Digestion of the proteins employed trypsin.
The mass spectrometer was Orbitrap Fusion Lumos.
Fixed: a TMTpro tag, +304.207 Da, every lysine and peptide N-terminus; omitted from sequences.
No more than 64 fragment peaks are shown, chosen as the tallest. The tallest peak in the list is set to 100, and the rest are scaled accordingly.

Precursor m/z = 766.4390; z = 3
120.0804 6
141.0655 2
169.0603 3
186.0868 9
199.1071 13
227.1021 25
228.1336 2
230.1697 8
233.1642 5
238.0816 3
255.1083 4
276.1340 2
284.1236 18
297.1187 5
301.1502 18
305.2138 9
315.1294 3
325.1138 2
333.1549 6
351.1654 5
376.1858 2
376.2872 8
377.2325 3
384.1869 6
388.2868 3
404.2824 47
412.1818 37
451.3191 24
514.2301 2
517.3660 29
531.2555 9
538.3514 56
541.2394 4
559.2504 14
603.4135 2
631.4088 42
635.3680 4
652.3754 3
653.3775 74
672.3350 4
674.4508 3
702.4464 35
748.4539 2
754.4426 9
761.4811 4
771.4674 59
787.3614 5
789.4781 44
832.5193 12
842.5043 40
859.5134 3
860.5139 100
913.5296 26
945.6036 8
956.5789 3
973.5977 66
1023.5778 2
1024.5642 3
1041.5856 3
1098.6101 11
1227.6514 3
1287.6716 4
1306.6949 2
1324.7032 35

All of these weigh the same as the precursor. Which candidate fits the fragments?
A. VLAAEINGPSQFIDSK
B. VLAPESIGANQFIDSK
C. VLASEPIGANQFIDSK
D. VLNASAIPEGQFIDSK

VLNASAIPEGQFIDSK, candidate D. Matched b and y fragment ions: 7 for A, 7 for B, 7 for C and 15 for D.

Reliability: 99%
Peak labels: 451.32 y_1, 538.35 y_2, 653.38 y_3, 913.53 y_5, 1041.59 y_6, 1098.61 y_7, 1227.65 y_8, 1324.70 y_9, 404.28 b_1, 517.37 b_2, 631.41 b_3, 702.45 b_4, 789.48 b_5, 860.51 b_6, 973.60 b_7, 635.37 y_3-H2O, 748.45 y_4-H2O, 1023.58 y_6-H2O, 1024.56 y_6-NH3, 1306.69 y_9-H2O, 771.47 b_5-H2O, 842.50 b_6-H2O, 956.58 b_7-NH3, 376.29 a_1, 603.41 a_3, 674.45 a_4, 761.48 a_5, 832.52 a_6, 945.60 a_7, 186.09 NA internal, 199.11 PE-CO internal, 227.10 PE internal, 228.13 LN internal, 276.13 QF internal, 284.12 PEG internal, 297.12 EGQ-H2O internal, 315.13 EGQ internal, 333.15 GQF internal, 376.19 FID internal, 412.18 PEGQ internal, 559.25 PEGQF internal, 672.34 PEGQFI internal, 120.08 immonium F, 305.21 cleaved tag